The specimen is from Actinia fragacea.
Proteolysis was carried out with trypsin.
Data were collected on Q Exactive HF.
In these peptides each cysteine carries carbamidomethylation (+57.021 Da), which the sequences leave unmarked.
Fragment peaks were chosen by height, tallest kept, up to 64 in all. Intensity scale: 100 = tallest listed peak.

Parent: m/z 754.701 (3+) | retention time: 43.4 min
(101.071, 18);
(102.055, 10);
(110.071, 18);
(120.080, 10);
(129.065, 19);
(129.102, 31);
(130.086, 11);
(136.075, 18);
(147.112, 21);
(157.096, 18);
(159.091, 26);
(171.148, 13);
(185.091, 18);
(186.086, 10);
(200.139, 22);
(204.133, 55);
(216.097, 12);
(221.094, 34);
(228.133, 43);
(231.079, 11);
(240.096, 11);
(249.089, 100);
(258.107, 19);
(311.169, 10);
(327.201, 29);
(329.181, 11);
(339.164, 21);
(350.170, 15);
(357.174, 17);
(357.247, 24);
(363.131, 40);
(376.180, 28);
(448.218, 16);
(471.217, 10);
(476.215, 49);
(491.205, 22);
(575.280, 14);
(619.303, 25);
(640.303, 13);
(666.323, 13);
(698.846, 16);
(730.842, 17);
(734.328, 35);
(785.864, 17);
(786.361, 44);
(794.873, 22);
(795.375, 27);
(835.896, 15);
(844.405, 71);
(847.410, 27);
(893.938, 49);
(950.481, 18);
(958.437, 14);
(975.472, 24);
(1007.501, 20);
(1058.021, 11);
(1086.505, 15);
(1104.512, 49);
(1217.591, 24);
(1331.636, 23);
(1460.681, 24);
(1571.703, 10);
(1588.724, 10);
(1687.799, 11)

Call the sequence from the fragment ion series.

At charge 3+, a precursor m/z of 754.701 gives a neutral mass of 2261.081 Da.

In the y series, reading runs from the C-terminus and begins at water plus a proton (19.018):
y1 147.112: +128.094 = K
y2 204.133: +57.021 = G
y4 376.180: +172.047 = a gap that may be D + G (this step gives no order)
y5 491.205: +115.025 = D
y6 619.303: +128.098 = K
y7 734.328: +115.025 = D
y8 847.410: +113.082 = L/I
y9 975.472: +128.062 = Q
y10 1104.512: +129.040 = E
y11 1217.591: +113.079 = L/I
y12 1331.636: +114.045 = N
y13 1460.681: +129.045 = E
y14 1588.724: +128.043 = Q
y15 1687.799: +99.075 = V
What is left from the last y ion to MH+: 574.29 = an unread stretch

Here is the b series, read from the N-terminus and starting from a proton (1.007):
b2 249.089: +248.082 = a gap that may be M(+15.99) + T (this step gives no order)
b3 363.131: +114.042 = N
b4 476.215: +113.084 = L/I
b5 575.280: +99.065 = V

So far the sequence reads {248.082}NLVVQENLEQLDKD{172.047}GK, with masses in place of the unread parts. I and L are not distinguished.

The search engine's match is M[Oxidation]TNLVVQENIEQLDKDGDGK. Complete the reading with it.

- M[Oxidation]T: calculated 248.083, observed 248.082
- GD: calculated 172.048, observed 172.047
Total: 2261.085 Da calculated, 2261.081 Da from the precursor.

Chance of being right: 99%
Ions assigned: b2 249.089 | y15²⁺ 844.405 | y2 204.133 | y16²⁺ 893.938 | y10 1104.512 | b4 476.215 | y14-NH3²⁺ 786.361 | NL internal 228.133 | b3 363.131 | y7 734.328 | a2 221.094 | y1-H2O 129.102 | NLV internal 327.201 | y4 376.180 | y14²⁺ 13C 795.375 | y8 847.410 | y6 619.303 | y9 975.472 | y13 1460.681 | y11 1217.591 | y12 1331.636 | NL-CO internal 200.139 | y14²⁺ 794.873 | y5 491.205 | VQE-H2O internal 339.164 | y1 147.112 | y18²⁺ 1007.501 | QE internal 258.107 | b2-CH4SO 185.091 | imm(Q) 101.071 | y17²⁺ 950.481 | y13²⁺ 730.842 | y14-H2O²⁺ 785.864 | VQE internal 357.174 | a4 448.218 | y15-NH3²⁺ 835.896 | y10-H2O 1086.505 | y9-NH3 958.437 | b5 575.280 | y12²⁺ 666.323 | TN internal 216.097 | y19²⁺ 1058.021 | b2-H2O 231.079 | TNL internal 329.181 | y1-NH3 130.086 | QE-H2O internal 240.096 | y15 1687.799 | y14 1588.724 | TNL-H2O internal 311.169 | y14-NH3 1571.703 | imm(E) 102.055 | VQEN internal 471.217